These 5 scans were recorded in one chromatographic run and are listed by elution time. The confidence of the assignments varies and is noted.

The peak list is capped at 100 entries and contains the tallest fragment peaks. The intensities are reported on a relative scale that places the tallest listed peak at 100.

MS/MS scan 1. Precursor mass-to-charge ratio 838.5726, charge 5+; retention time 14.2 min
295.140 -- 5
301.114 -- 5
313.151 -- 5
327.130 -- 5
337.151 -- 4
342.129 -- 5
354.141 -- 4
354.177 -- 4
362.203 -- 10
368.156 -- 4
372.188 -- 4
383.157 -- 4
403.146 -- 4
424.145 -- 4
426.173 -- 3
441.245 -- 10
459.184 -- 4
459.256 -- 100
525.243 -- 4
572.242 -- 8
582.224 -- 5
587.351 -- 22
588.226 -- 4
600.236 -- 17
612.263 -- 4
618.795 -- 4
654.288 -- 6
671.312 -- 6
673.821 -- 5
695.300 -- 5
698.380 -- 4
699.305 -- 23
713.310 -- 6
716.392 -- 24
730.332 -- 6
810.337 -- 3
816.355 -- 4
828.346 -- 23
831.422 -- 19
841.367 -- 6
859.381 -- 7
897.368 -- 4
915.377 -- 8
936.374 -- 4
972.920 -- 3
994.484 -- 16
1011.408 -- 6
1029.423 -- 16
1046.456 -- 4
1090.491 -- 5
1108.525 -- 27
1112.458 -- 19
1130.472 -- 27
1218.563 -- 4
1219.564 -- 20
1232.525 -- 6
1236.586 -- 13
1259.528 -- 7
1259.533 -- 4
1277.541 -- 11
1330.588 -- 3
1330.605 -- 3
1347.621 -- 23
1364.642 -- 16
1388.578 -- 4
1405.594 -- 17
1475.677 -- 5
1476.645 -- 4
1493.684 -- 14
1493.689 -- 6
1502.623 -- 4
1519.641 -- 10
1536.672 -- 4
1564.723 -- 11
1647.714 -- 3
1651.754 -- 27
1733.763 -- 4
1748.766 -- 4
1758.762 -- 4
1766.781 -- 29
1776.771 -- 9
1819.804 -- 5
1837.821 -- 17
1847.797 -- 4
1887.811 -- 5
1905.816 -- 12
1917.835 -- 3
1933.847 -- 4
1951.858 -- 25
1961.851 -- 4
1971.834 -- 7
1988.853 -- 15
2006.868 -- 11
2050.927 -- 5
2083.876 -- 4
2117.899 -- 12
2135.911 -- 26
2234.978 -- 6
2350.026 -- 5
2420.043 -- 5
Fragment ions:
295.140 internal PSQ-18
301.114 internal NAD
313.151 internal PSQ
354.177 internal NKE-18
362.203 y3
372.188 internal NKE
403.146 internal DSAE
426.173 internal SNSH
441.245 y4-18
459.256 y4
572.242 a6
582.224 b6-18
600.236 b6
618.795 y10^2
671.312 a7
673.821 y11-18^2
698.380 y6-18
699.305 b7
716.392 y6
810.337 b8-18
828.346 b8
831.422 y7
897.368 b9-18
915.377 b9
994.484 y8
1011.408 b10-18
1029.423 b10
1090.491 y19^2
1108.525 y9
1112.458 b11-18
1130.472 b11
1218.563 y10-18
1219.564 y10-17
1236.586 y10
1259.528 b12-18
1259.533 b23-17^2
1277.541 b12
1347.621 y11-17
1364.642 y11
1388.578 b13-17
1405.594 b13
1475.677 y12-18
1493.689 y12
1502.623 b14-17
1519.641 b14
1564.723 y13
1651.754 y14
1748.766 y15-18
1758.762 b16-18
1766.781 y15
1776.771 b16
1819.804 y16-18
1837.821 y16
1887.811 b17-18
1905.816 b17
1933.847 y17-18
1951.858 y17
1988.853 b18-18
2006.868 b18
2050.927 y18
2117.899 b19-18
2135.911 b19
2234.978 b20
2420.043 b22
Plausible peptides:
#1 SSSNSHVESNTFQNKEETEVNADSAEQQNYDKEPSQK via the M+3 peak (98%)
Explained intensity: 81%; Source protein: Uncharacterized protein (PF3D7_1353100, Q8IDG9); Residues: 121-157; Species: Plasmodium falciparum

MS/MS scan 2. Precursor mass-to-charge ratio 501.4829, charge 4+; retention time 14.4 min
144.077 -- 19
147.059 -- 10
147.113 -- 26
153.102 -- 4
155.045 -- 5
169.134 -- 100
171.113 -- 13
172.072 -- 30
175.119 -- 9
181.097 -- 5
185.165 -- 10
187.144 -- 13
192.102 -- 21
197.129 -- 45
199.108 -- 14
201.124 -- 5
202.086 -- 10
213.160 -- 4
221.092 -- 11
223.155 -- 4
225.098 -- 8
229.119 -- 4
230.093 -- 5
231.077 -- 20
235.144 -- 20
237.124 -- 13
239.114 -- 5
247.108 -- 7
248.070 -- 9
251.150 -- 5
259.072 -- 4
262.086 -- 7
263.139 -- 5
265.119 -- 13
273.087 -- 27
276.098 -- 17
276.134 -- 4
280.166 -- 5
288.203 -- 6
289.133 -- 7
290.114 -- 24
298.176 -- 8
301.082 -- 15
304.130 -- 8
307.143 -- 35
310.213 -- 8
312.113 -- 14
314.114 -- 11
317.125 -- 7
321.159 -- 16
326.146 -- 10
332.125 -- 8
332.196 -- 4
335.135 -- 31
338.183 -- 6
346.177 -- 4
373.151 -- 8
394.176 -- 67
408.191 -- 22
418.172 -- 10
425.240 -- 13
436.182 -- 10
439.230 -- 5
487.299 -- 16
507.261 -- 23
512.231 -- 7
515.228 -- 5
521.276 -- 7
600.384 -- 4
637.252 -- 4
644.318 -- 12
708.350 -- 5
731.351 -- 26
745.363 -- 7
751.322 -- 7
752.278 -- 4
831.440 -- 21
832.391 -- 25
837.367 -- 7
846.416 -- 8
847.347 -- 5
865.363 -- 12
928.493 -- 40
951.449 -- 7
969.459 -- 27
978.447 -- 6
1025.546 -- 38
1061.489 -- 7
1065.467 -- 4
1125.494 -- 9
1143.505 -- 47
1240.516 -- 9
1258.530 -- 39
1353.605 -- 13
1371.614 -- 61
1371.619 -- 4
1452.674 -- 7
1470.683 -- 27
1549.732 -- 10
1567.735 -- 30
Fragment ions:
144.077 a2
147.113 y1
155.045 b2-17
172.072 b2
280.166 internal TPV-18
298.176 internal TPV
304.130 y2-17
307.143 a3
310.213 internal PVL
317.125 b3-18
321.159 y2
326.146 internal HTS
335.135 b3
338.183 internal SHI
408.191 y3
418.172 b4-18
425.240 internal PVLD
436.182 b4
439.230 internal TSHI
512.231 internal HISC(pam)
515.228 b5-18
521.276 y4
745.363 y6
846.416 y7
1125.494 y9-18
1143.505 y9
1240.516 y10-18
1353.605 y11-18
1371.614 y11
1452.674 y12-18
1470.683 y12
1549.732 y13-18
1567.735 y13
Plausible peptides:
#1 NGYTPVLDC(cam)HTSHISC(pam)K (75%)

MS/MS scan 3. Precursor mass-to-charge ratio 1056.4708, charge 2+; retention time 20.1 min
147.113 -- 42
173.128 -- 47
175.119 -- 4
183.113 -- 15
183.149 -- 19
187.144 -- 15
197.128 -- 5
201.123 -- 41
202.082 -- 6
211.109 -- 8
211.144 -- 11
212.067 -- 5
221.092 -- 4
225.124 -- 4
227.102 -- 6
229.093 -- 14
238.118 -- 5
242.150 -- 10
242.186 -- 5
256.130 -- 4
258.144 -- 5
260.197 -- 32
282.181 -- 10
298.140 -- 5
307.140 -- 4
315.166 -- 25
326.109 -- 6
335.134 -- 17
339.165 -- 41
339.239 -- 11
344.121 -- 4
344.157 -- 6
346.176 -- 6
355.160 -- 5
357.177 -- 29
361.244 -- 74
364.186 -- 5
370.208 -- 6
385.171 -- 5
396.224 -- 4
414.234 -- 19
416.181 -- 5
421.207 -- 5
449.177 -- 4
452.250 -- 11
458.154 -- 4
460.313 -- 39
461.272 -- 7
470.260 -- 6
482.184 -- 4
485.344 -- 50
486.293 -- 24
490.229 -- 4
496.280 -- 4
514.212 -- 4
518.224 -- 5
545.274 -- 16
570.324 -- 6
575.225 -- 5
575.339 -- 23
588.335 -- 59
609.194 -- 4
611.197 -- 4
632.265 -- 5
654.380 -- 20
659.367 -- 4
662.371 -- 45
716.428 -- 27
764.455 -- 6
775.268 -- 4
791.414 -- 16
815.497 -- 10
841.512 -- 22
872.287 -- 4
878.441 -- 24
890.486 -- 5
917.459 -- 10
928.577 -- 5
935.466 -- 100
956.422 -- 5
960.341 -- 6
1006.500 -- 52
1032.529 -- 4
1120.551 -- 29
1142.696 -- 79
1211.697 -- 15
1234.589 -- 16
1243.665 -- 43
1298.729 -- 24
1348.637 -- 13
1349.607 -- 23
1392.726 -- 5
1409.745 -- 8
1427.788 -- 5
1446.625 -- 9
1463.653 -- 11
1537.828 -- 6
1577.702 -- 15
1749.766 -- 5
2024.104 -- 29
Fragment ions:
147.113 y1
173.128 a2
183.113 b2-18
201.123 b2
221.092 internal YG
229.093 internal NN
242.186 y2-18
260.197 y2
335.134 internal YGN
344.121 internal NNN(deam)
346.176 b3-18
361.244 y3
364.186 b3
421.207 b4
449.177 internal YGNN
460.313 y4
518.224 b5-17
575.339 y5
632.265 b6-17
662.371 y6
791.414 y7
878.441 y8
917.459 y9-18
935.466 y9
956.422 y18^2
1006.500 y10
1120.551 y11
1234.589 y12
1348.637 y13
1446.625 y14-17
1463.653 y14
1577.702 y15
Plausible peptides:
#1 SLYGNNN(deam)NNNAGSESDVTLK (55%)
#2 SLYGNNNN(deam)NNAGSESDVTLK (40%)
The site of the modification is ambiguous.
Source protein: High molecular weight rhoptry protein 2 (RhopH2, C0H571); Residues: 103-122; Species: Plasmodium falciparum

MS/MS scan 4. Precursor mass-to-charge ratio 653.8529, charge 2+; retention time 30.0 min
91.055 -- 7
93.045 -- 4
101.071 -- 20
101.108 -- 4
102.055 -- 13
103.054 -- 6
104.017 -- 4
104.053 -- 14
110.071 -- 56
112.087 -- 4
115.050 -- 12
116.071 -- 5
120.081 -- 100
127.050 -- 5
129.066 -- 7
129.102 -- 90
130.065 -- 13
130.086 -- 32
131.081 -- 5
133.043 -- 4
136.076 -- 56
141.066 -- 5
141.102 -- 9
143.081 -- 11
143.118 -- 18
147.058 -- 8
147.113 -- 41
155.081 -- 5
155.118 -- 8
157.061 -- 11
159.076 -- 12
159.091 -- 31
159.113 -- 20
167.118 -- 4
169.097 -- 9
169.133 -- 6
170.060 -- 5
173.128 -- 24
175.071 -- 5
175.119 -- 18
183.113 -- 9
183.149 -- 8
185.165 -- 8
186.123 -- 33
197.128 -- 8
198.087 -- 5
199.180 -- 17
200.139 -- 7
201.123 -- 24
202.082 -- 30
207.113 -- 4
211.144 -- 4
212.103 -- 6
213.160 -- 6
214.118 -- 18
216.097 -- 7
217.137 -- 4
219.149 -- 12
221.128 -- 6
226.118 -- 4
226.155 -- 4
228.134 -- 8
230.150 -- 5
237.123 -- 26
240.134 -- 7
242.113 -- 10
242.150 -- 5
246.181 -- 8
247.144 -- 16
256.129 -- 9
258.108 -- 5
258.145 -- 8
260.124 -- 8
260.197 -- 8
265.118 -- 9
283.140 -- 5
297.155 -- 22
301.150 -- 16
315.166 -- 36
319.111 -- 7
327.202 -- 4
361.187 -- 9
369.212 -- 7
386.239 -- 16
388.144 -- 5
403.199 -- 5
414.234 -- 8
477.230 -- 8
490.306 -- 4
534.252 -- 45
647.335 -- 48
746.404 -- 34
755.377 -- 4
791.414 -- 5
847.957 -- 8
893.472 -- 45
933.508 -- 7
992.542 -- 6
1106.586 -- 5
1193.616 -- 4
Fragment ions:
101.108 Imm-K
120.081 Imm-F
129.102 y1-18
130.086 y1-17
147.113 y1
173.128 a2
183.113 b2-18
201.123 b2
230.150 y2-18
283.140 internal SNV-18
297.155 b3-18
301.150 internal SNV
315.166 b3
361.187 internal NVF
386.239 a4
388.144 internal GDNT
414.234 b4
477.230 y4
534.252 y5
647.335 y6
746.404 y7
893.472 y8
992.542 y9
1106.586 y10
1193.616 y11
Plausible peptides:
#1 LSNVFVIGDNTK (99%)
Explained intensity: 45%; Source protein: 40S ribosomal protein S4 (PF3D7_1105400, Q8IIU8); Residues: 222-233; Species: Plasmodium falciparum

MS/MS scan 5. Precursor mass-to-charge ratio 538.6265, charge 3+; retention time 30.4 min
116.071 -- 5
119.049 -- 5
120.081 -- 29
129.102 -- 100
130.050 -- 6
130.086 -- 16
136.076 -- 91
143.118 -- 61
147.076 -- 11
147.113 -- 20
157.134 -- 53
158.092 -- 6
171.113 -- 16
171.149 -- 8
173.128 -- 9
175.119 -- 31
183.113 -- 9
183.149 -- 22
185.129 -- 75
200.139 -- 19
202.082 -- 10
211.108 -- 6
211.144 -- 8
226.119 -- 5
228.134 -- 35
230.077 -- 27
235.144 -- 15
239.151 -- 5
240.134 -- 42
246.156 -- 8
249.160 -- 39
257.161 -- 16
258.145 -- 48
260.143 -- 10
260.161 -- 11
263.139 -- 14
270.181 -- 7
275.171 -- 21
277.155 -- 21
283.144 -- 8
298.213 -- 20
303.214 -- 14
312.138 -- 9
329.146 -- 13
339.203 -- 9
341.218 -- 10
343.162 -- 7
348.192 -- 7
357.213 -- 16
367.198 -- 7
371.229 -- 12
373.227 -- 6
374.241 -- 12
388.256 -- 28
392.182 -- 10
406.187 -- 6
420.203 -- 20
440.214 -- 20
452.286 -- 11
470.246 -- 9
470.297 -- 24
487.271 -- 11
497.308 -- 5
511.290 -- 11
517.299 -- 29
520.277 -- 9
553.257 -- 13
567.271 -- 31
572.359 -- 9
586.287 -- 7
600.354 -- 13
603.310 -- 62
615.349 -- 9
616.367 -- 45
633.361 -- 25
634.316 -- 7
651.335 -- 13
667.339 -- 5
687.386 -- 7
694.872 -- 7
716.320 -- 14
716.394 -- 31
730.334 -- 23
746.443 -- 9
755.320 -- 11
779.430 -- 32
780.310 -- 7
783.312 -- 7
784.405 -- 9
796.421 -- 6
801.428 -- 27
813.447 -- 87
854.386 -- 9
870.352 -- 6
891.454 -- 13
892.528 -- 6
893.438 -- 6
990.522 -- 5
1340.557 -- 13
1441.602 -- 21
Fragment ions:
129.102 y1-18
130.086 y1-17
147.113 y1
257.161 y2-18
258.145 y2-17
260.143 b2
275.171 y2
329.146 internal NN(deam)V
341.218 internal LNI
343.162 internal LNN(deam)
357.213 y3-17
373.227 b3
374.241 y3
440.214 internal PLNN(deam)
470.246 b4-17
487.271 b4
572.359 a5
586.287 y5-17
600.354 b5
603.310 y5
667.339 internal PLNN(deam)VQ
687.386 b6
716.394 y6
784.405 b7-17
796.421 y7-17
801.428 b7
813.447 y7
Plausible peptides:
#1 MKLNISNPLNN(deam)VQK (65%)
#2 MKLNISNPLN(deam)NVQK (30%)
The site of the modification is ambiguous.
Source protein: 40S ribosomal protein S6 (PF3D7_1342000, Q8IDR9); Residues: 1-14; Species: Plasmodium falciparum

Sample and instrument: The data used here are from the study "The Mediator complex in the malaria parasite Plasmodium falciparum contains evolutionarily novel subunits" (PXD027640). Species sampled: Plasmodium falciparum 3D7. Sample conditions: strain: 3D7; genotype: PfMed31 HA-tagged; treatment: bait: PfMed31-HA. Peptides were produced with trypsin as the protease. Which instrument? Q Exactive.